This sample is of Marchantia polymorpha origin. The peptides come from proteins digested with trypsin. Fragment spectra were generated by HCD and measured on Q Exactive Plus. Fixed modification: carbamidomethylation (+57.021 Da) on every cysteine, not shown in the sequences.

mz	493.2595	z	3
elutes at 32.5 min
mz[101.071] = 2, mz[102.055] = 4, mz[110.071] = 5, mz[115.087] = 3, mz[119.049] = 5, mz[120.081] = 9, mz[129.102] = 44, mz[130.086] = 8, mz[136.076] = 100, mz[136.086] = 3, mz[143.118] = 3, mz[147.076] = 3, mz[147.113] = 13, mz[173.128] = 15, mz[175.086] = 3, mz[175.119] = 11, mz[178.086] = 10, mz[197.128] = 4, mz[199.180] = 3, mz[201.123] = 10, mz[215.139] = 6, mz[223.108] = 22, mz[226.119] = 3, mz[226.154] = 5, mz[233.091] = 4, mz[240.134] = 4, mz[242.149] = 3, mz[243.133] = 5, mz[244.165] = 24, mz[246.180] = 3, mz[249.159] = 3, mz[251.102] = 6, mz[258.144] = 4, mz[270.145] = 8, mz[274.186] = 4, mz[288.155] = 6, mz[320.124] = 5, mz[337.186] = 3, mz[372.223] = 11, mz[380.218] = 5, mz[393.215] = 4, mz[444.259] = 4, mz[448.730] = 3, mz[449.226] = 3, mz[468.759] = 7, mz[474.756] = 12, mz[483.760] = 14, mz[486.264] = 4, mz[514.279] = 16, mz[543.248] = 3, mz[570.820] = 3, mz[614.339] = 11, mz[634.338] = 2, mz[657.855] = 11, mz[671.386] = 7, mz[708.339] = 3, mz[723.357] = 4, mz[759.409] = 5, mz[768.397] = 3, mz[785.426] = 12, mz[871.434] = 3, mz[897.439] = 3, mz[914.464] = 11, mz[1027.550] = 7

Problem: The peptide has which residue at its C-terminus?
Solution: Lysine, symbol K.

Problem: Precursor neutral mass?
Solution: With 1.00728 as the proton mass, (m/z − 1.00728) × 3 = 1476.757 Da.

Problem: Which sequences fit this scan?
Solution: YSSILENGKNPQK, confident, 99%

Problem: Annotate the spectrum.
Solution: [(136.08, "imm. Y"), (129.10, "y1-H2O"), (223.11, "a2"), (514.28, "y9++"), (173.13, "SI-CO internal"), (147.11, "y1"), (785.43, "y7"), (657.86, "y12++"), (614.34, "y11++"), (914.46, "y8"), (372.22, "y3"), (201.12, "SI internal"), (130.09, "y1-NH3"), (270.15, "SSI-H2O internal"), (1027.55, "y9"), (671.39, "y6"), (288.16, "SSI internal"), (251.10, "b2"), (215.14, "LE-CO internal"), (320.12, "b3-H2O"), (243.13, "LE internal"), (486.26, "y4"), (258.14, "y2-NH3"), (102.06, "imm. E"), (393.22, "y7++"), (233.09, "b2-H2O"), (570.82, "y10++"), (768.40, "y7-NH3"), (226.12, "PQ internal"), (449.23, "y8-NH3++"), (448.73, "y8-H2O++"), (897.44, "y8-NH3"), (101.07, "imm. Q")]

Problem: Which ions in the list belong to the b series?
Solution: b2.

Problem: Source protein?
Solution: Exocyst subunit Exo70 family protein (Mp_5g19550, A0AAF6BK44), residues 610 to 622; the same sequence is also encoded elsewhere (other genes: 1).

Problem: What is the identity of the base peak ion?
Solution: m/z 136.076, ion imm. Y, the immonium ion of tyrosine.

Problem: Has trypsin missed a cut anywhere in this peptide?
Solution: Yes, 1; the enzyme did not cut after K9.